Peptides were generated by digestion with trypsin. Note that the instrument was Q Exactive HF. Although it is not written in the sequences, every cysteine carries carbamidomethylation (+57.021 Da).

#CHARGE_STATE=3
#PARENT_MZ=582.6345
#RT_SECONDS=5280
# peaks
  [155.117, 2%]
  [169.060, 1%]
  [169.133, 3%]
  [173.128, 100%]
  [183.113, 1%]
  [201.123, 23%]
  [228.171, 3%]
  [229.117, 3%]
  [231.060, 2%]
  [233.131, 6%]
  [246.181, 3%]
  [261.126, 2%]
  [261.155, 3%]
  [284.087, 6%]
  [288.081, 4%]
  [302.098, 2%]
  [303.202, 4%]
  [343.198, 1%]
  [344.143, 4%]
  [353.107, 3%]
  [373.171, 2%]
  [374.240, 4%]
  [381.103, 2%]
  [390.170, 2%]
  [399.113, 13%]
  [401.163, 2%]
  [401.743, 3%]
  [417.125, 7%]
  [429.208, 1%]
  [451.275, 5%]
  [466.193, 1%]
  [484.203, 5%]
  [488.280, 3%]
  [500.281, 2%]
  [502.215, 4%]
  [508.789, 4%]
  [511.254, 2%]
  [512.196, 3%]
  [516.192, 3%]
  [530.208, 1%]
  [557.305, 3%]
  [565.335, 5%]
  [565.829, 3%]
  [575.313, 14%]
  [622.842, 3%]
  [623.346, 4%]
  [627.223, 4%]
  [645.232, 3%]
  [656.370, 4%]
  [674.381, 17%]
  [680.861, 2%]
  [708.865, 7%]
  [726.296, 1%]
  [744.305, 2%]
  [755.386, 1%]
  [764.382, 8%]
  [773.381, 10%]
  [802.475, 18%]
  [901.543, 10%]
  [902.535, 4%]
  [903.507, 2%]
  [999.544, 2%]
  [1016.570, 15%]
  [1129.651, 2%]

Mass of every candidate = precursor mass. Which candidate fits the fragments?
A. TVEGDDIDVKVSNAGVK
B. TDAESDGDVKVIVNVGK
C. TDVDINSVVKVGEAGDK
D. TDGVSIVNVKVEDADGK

Select A (TVEGDDIDVKVSNAGVK). For the b and y ions, the match counts are 19 for A, 1 for B, 0 for C and 1 for D.

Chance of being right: 99%
Fragment ions: 246.18 y2+, 303.20 y3+, 374.24 y4+, 488.28 y5+, 575.31 y6+, 674.38 y7+, 802.48 y8+, 401.74 y8++, 901.54 y9+, 451.28 y9++, 1016.57 y10+, 508.79 y10++, 1129.65 y11+, 565.34 y11++, 622.84 y12++, 708.87 y14++, 773.38 y15++, 201.12 b2+, 502.22 b5+, 228.17 y2-H2O+, 557.31 y6-H2O+, 656.37 y7-H2O+, 999.54 y10-NH3+, 500.28 y10-NH3++, 764.38 y15-H2O++, 183.11 b2-H2O+, 484.20 b5-H2O+, 173.13 a2+, 229.12 int VE, 231.06 int DD, 284.09 int EGD-H2O, 288.08 int GDD, 302.10 int EGD, 343.20 int DVK, 344.14 int DDI, 401.16 int VEGD, 417.13 int EGDD, 623.35 y12++ iso1